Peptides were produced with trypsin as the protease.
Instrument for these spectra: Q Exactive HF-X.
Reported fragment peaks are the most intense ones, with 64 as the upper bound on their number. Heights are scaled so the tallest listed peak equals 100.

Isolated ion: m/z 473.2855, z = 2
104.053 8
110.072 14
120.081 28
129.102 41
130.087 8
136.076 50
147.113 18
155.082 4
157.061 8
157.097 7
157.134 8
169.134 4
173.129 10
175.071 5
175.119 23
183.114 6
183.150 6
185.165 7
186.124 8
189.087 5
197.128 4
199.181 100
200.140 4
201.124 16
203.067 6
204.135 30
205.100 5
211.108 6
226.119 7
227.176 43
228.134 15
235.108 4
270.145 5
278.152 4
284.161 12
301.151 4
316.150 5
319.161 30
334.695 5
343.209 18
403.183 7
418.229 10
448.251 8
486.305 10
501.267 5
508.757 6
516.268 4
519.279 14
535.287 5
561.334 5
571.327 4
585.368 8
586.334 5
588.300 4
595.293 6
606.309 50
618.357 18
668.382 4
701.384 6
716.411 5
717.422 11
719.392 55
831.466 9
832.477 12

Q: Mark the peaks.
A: y1 147.11, y2 204.14, y3 319.16, y4 418.23, y5 519.28, y6 606.31, y7 719.39, y8 832.48, b2 227.18, y1-H2O 129.10, y1-NH3 130.09, y2-H2O 186.12, y3-H2O 301.15, y5-H2O 501.27, y6-H2O 588.30, y7-H2O 701.38, a2 199.18, internal IS-CO 173.13, internal IS-H2O 183.11, internal ST 189.09, internal IS 201.12, internal TVD 316.15, internal STVD 403.18

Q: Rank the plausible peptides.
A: LLISTVDGK, 0.99

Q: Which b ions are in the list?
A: b2.

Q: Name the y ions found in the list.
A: y1, y2, y3, y4, y5, y6, y7 and y8.

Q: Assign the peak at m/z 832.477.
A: m/z: 832.477 | Ion: y8 | Description: the last 8 residues (LISTVDGK), charge 1+

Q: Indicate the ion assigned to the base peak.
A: The ion a2 gives the peak at m/z 199.181; it corresponds to the first 2 residues (LL), charge 1+, minus CO.